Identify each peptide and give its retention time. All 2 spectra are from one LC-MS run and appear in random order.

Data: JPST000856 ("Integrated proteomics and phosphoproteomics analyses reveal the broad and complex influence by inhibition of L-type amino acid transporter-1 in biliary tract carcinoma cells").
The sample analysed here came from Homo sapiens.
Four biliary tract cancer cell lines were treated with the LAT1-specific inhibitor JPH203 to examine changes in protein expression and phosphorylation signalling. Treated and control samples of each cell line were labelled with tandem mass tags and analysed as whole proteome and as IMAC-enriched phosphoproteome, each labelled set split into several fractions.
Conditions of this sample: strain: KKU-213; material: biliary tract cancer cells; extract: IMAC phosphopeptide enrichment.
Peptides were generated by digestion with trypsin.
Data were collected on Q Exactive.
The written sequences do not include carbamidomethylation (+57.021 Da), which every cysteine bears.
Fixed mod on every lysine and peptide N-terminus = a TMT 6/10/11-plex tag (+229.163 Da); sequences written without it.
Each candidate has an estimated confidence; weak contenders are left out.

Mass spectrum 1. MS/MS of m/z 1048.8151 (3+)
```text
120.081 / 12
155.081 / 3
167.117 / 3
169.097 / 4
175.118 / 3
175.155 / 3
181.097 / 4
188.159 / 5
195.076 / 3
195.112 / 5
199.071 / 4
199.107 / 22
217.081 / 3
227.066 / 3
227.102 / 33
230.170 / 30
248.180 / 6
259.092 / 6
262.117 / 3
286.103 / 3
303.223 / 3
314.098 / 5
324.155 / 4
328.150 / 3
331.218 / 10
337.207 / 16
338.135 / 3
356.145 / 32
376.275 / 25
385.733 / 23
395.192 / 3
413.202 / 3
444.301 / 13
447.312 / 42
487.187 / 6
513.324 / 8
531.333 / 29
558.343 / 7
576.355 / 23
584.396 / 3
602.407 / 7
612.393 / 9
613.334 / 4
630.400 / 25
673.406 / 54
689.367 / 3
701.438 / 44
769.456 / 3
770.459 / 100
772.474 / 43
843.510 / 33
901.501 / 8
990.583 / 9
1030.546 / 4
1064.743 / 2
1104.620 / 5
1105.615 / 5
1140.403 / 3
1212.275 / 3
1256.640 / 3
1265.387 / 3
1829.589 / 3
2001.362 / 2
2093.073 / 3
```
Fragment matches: y1+ +K = 376.275; y2+ +A = 447.312; y3+ +E = 576.355; y4+ +P = 673.406; y4++ = 337.207; y5+ +P = 770.459; y5++ = 385.733; y6+ +M = 901.501; y7+ +E = 1030.546; y9+ +PE = 1256.640; b1+ +T = 331.218; b2+ +L = 444.301; b3+ +S = 531.333; b4+ +V = 630.400; b5+ +A = 701.438; b6+ +A = 772.474; b7+ +A = 843.510; b8+ +F = 990.583; b9+ +N = 1104.620; y3-H2O+ = 558.343; b3-H2O+ = 513.324; b4-H2O+ = 612.393; a1+ = 303.223; a4+ = 602.407; int PP-CO = 167.117; int PP = 195.112; int EP-CO = 199.107; int EP = 227.102; int EE = 259.092; int FN = 262.117; int PPE = 324.155; int EPE-H2O = 338.135; int EPE = 356.145; int PPEA = 395.192; int PEEM = 487.187; immonium F = 120.081; whole tag = 230.170; b9+ isotope = 1105.615
Proposed sequence: TLSVAAAFNEDEDS(ph)EPEEMPPEAK
Match confidence: near certain
Eluted at 82.3 min

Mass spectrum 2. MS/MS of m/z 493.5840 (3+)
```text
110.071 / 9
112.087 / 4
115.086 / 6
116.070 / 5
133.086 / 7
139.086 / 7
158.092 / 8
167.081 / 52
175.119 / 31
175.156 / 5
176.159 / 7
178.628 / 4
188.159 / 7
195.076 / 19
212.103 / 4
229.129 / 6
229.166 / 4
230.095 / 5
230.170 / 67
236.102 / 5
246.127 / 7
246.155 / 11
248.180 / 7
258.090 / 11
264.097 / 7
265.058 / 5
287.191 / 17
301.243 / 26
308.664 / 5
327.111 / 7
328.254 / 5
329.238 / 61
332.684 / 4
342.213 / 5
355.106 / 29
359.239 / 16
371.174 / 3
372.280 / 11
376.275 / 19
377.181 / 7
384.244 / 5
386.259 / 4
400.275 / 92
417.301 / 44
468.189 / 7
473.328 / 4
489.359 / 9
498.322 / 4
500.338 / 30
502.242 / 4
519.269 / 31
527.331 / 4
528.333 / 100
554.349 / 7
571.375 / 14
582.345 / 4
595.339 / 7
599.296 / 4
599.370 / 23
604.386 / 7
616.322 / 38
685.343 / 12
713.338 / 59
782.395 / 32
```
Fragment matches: y1+ +R = 175.119; y2+ +A = 246.155; y3+ +I = 359.239; y4+ +C = 519.269; y5+ +P = 616.322; y5++ = 308.664; b1+ +V = 329.238; b2+ +A = 400.275; b3+ +Q = 528.333; b4+ +A = 599.370; y1-NH3+ = 158.092; y2-NH3+ = 229.129; y3-NH3+ = 342.213; y4-NH3+ = 502.242; y5-NH3+ = 599.296; y6-H3PO4+ = 685.343; y7-H3PO4+ = 782.395; b4-NH3+ = 582.345; a1+ = 301.243; a2+ = 372.280; a3+ = 500.338; a4+ = 571.375; int PC-CO = 230.095; int PC = 258.090; int PS(ph) = 265.058; int PCI = 371.174; immonium R-NH3 = 112.087; whole tag = 230.170
Proposed sequence: VAQAPS(ph)PCIAR
Match confidence: near certain
Eluted at 50.4 min